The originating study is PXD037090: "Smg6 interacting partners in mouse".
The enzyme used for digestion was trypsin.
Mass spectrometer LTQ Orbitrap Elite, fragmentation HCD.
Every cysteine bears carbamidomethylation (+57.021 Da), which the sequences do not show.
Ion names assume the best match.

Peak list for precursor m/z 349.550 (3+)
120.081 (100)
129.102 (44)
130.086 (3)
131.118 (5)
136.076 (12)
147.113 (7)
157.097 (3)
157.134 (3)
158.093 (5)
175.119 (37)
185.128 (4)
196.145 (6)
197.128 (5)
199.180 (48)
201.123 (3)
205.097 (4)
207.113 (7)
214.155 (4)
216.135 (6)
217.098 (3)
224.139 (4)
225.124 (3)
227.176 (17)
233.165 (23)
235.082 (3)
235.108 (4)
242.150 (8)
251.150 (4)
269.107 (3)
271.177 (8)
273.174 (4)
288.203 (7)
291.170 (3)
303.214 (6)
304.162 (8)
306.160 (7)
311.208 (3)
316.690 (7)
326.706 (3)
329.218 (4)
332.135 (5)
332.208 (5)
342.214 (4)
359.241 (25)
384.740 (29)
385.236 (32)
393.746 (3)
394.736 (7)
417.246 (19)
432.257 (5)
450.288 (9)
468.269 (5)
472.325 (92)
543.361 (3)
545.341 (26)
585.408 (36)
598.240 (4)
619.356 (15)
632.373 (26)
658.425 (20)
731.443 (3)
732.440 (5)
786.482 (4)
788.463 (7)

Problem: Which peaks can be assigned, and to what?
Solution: 175.119 is y1 +R; 304.162 is y2 +E; 417.246 is y3 +L; 545.341 is y4 +K; 273.174 is y4++; 658.425 is y5 +L; 786.482 is y6 +Q; 393.746 is y6++; 450.288 is y7++ +I; 158.093 is y1-NH3; 384.740 is y6-H2O++; 385.236 is y6-NH3++; 233.165 is a2; 120.081 is immonium F

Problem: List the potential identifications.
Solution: FIQLKLER
Probability: 99%

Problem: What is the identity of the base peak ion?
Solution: Peak m/z 120.081 -> immonium F: the immonium ion of phenylalanine.

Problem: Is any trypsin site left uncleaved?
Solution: It contains 1, located after K5.

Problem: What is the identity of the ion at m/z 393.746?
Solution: The peak at m/z 393.746 is y6++: the last 6 residues (QLKLER), charge 2+.